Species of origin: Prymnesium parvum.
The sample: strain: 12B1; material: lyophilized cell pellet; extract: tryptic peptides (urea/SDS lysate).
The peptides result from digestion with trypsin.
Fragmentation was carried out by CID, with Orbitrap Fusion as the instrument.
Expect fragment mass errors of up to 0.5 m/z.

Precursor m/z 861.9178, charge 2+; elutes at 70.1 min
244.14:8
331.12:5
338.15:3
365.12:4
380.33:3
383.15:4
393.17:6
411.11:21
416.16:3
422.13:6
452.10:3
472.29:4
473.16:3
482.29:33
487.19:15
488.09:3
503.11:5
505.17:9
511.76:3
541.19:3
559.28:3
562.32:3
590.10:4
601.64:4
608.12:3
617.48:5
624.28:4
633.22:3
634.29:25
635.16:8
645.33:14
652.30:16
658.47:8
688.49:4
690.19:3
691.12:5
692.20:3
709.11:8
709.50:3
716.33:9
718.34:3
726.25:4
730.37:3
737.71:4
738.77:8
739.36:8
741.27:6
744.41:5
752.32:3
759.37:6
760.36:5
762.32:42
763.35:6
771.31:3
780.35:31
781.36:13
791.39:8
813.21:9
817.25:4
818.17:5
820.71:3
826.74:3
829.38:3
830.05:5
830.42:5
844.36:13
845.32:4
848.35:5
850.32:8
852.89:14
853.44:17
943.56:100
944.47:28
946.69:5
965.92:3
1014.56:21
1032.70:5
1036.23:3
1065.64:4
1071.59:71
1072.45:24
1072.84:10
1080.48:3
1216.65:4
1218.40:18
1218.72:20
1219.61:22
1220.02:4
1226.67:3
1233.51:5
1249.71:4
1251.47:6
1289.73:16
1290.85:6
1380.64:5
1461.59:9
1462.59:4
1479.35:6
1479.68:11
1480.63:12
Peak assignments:
y9+: 943.56
y11+: 1071.59
b9-H2O+: 762.32
b9+: 780.35
y9+ 13C: 944.47
b7-H2O+: 634.29
y11+ 13C: 1072.45
y10+: 1014.56
y12+: 1218.72
y13+: 1289.73
b7+: 652.30
b6-H2O+: 487.19
y13++: 645.33
precursor-H2O++: 852.89
b9+ 13C: 781.36
b16+ 13C: 1480.63
b16+: 1479.68
b6+: 505.17
b16-H2O+: 1461.59
y2+: 244.14
b7-H2O+ 13C: 635.16
y6+: 658.47
y13+ 13C: 1290.85
y7+: 759.37
b9-H2O+ 13C: 763.35
y8+: 830.42
b15+: 1380.64
b14-H2O+: 1233.51
y4+: 472.29
b16-H2O+ 13C: 1462.59
a7+: 624.28
b12+: 1065.64
b6-H2O+ 13C: 488.09
b5-H2O+: 416.16
a9+: 752.32
Proposed sequence: MSGGTAFGAP[Oxidation]ATSVEVPK (highly likely, 85%)
Elemental formula: C74H119N19O26S | Precursor mass error: -4.9 ppm | Matched intensity: 59% | Bond coverage: 11 of 17 | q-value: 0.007